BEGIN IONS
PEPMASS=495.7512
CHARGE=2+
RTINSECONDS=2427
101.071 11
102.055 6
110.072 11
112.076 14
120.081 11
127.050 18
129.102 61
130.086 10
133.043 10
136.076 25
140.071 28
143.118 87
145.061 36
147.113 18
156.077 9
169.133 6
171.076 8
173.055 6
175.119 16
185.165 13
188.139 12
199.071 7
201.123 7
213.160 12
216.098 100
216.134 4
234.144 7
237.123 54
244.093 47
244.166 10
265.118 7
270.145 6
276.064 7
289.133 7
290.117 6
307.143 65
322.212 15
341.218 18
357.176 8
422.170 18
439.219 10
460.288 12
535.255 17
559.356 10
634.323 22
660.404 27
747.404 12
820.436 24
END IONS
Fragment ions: [(147.11, "y1"), (307.14, "y2"), (422.17, "y3"), (535.26, "y4"), (634.32, "y5"), (747.40, "y6"), (173.06, "b1"), (244.09, "b2"), (357.18, "b3"), (129.10, "y1-H2O"), (130.09, "y1-NH3"), (289.13, "y2-H2O"), (290.12, "y2-NH3"), (145.06, "a1"), (216.10, "a2"), (133.04, "Imm-C(cam)")]
Matches:
- (+57.02)-DAIVLDC(+57.02)K 0.80
- D(+57.02)AIVLDC(+57.02)K 0.05
Positional isomers that this scan does not fully resolve.
Species: Equus caballus; Neutral mass: 989.488 Da

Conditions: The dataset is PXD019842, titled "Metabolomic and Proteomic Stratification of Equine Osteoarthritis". The sample derives from Equus caballus. The sample: material: synovial fluid; extract: ProteoMiner depleted. Digestion protease: trypsin. Spectra were acquired on Q Exactive.